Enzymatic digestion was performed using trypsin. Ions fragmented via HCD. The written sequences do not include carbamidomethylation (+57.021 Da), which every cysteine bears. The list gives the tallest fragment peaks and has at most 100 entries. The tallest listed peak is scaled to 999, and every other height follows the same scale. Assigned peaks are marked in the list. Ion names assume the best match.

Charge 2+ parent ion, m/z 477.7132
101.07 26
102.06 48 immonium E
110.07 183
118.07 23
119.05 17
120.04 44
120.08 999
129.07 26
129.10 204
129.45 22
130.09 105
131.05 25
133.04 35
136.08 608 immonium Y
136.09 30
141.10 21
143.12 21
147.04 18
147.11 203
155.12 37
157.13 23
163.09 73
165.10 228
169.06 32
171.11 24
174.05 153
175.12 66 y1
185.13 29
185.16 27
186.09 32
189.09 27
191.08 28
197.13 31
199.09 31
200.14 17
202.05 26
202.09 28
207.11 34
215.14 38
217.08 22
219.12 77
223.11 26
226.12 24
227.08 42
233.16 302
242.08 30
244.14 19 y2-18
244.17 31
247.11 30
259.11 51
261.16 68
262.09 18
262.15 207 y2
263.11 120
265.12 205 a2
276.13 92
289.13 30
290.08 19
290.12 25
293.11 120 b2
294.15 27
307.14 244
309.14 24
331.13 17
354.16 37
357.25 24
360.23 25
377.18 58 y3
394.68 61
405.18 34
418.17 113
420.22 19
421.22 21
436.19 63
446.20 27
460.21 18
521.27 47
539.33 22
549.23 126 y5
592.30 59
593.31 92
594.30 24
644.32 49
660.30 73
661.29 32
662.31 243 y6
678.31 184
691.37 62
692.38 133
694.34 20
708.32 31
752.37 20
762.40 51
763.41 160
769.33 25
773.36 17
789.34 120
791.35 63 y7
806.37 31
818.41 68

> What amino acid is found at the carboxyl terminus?
Arginine, R.

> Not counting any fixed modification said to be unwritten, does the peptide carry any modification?
The answer is no.

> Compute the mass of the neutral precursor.
953.412 Da, found by subtracting 1.00728 from the m/z and multiplying the difference by 2.

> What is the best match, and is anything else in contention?
YEIGDDSR
Assignment confidence: very strong

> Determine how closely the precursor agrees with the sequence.
+2.9 ppm, based on a calculated m/z of 477.7118.

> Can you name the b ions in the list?
b2.

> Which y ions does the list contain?
y1, y2, y3, y5, y6 and y7.